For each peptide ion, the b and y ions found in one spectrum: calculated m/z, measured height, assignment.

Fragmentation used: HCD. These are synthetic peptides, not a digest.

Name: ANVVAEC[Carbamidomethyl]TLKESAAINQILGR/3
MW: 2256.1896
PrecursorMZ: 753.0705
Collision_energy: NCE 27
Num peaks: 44
175.119 58 y1
186.087 999 b2
232.140 357 y2
285.156 818 b3
345.224 250 y3
350.709 55 y6(2+)
384.224 221 b4
407.251 48 y7(2+)
442.769 28 y8(2+)
455.261 72 b5
458.309 232 y4
478.288 11 y9(2+)
543.784 18 b10(2+)
584.304 56 b6
586.367 182 y5
608.306 80 b11(2+)
650.373 74 y12(2+)
651.822 72 b12(2+)
687.340 70 b13(2+)
700.410 721 y6
706.915 28 y13(2+)
722.859 127 b14(2+)
757.438 51 y14(2+)
779.401 22 b15(2+)
813.494 348 y7
836.422 15 b16(2+)
837.454 129 y15(2+)
884.531 326 y8
900.451 66 b17(2+)
901.975 248 y16(2+)
937.494 910 y17(2+)
955.568 138 y9
956.993 25 b18(2+)
958.466 52 b9
987.028 828 y18(2+)
1036.562 256 y19(2+)
1042.600 83 y10
1171.643 87 y11
1215.604 26 b11
1299.738 19 y12
1302.636 27 b12
1373.673 30 b13
1444.710 78 b14
1557.794 13 b15

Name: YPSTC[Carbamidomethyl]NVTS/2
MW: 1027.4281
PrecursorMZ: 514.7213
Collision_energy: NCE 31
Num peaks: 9
106.050 440 y1
207.098 999 y2
261.123 182 b2
348.155 65 b3
449.203 108 b4
609.234 260 b5
723.277 974 b6
822.345 493 b7
923.393 64 b8

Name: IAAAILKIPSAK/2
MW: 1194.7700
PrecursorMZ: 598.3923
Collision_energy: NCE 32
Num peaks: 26
147.113 145 y1
185.128 656 b2
218.150 97 y2
256.166 727 b3
305.182 55 y3
327.203 673 b4
378.753 55 y7(2+)
402.235 999 y4
435.295 137 y8(2+)
440.287 286 b5
470.813 285 y9(2+)
506.332 535 y10(2+)
515.319 332 y5
541.850 505 y11(2+)
553.371 66 b6
643.414 456 y6
681.466 114 b7
756.498 795 y7
794.550 135 b8
869.582 386 y8
891.603 11 b9
940.619 226 y9
978.635 9 b10
1011.656 305 y10
1049.672 15 b11
1082.693 115 y11

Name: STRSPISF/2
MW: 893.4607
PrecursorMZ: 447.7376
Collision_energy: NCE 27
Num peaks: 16
166.086 542 y1
189.087 13 b2
253.118 728 y2
265.140 144 b5(2+)
321.682 25 b6(2+)
345.188 34 b3
365.198 89 b7(2+)
404.222 6 y7(2+)
432.220 52 b4
463.255 5 y4
529.273 13 b5
550.287 4 y5
642.357 999 b6
706.388 28 y6
729.389 452 b7
807.436 5 y7

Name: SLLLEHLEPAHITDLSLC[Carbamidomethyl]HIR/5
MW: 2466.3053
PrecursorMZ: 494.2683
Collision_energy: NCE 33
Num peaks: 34
175.119 293 y1
201.123 679 b2
213.135 136 y3(2+)
288.203 270 y2
293.150 231 y4(2+)
349.692 144 y5(2+)
393.208 186 y6(2+)
425.262 702 y3
449.750 253 y7(2+)
455.575 212 y11(3+)
479.254 166 y12(3+)
507.263 153 y8(2+)
511.605 225 y13(3+)
557.787 427 y9(2+)
585.293 999 y4
592.314 78 y15(3+)
614.329 209 y10(2+)
628.347 40 b17(3+)
638.000 321 y16(3+)
681.014 84 y17(3+)
682.859 223 y11(2+)
698.377 434 y5
718.377 64 y12(2+)
718.709 57 y18(3+)
727.904 62 b13(2+)
766.904 295 y13(2+)
785.409 675 y6
785.417 675 b14(2+)
831.425 70 y14(2+)
887.967 143 y15(2+)
898.493 195 y7
1013.520 167 y8
1114.567 338 y9
1227.651 103 y10

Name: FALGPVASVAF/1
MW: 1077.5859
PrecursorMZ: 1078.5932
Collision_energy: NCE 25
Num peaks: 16
219.113 41 b2
237.123 26 y2
332.197 39 b3
389.218 132 b4
423.224 29 y4
486.271 82 b5
494.261 54 y5
585.340 682 b6
656.377 999 b7
690.382 411 y7
743.409 448 b8
747.404 394 y8
842.477 695 b9
860.488 253 y9
913.514 476 b10
931.525 23 y10

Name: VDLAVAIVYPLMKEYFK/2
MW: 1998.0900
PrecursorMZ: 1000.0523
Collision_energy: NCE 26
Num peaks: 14
294.181 140 y2
328.187 357 b3
399.224 854 b4
498.292 343 b5
569.329 698 b6
682.413 581 b7
781.482 311 b8
800.944 433 y13(2+)
944.545 174 b9
1055.559 810 y8
1218.623 999 y9
1317.691 968 y10
1430.775 409 y11
1501.812 522 y12

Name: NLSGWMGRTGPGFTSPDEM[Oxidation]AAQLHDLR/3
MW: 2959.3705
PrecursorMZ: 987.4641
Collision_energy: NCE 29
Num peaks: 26
175.119 175 y1
228.134 692 b2
288.203 999 y2
315.166 127 b3
403.230 197 y3
540.289 345 y4
558.267 72 b5
600.296 166 y10(2+)
653.373 221 y5
689.308 98 b6
706.335 426 y12(2+)
749.851 157 y13(2+)
781.432 163 y6
852.469 321 y7
902.420 127 y16(2+)
902.430 127 b8
923.506 278 y8
1060.499 180 b10
1136.542 208 y21(2+)
1199.584 86 y10
1202.063 152 y22(2+)
1323.613 132 y24(2+)
1367.129 129 y25(2+)
1411.663 230 y12
1462.690 90 b14
1549.722 164 b15

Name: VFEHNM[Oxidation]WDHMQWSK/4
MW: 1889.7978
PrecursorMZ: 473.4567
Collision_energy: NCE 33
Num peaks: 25
147.113 999 y1
234.145 613 y2
247.144 93 b2
408.695 450 y6(2+)
420.224 528 y3
466.208 150 y7(2+)
505.880 670 y11(3+)
538.219 25 b8(2+)
548.283 265 y4
548.894 70 y12(3+)
553.227 34 b12(3+)
559.248 124 y8(2+)
597.917 630 y13(3+)
606.748 32 b9(2+)
632.766 91 y9(2+)
679.323 461 y5
689.787 279 y10(2+)
758.316 334 y11(2+)
774.324 35 b6
816.382 249 y6
822.838 34 y12(2+)
931.409 105 y7
1075.430 23 b8
1117.488 98 y8
1378.567 24 y10